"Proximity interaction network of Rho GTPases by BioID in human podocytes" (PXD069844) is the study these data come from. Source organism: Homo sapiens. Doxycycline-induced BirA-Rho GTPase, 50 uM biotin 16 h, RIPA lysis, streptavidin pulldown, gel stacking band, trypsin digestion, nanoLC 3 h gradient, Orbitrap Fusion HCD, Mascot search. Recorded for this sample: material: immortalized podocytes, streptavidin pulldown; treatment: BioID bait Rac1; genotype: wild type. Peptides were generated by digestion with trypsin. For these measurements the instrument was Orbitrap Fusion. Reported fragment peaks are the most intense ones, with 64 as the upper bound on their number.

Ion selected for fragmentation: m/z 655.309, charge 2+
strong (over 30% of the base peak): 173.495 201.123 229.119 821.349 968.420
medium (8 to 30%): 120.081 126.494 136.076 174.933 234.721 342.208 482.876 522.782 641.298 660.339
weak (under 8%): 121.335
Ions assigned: 120.081 is imm(F), 201.123 is a2, 229.119 is b2, 342.208 is b3, 660.339 is y5, 821.349 is y6, 968.420 is y7
Rank 1: DLIFC[Carboxymethyl]LENER
Confidence in the match: very likely
Chemical formula: C56H88N14O20S
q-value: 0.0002
Species: Homo sapiens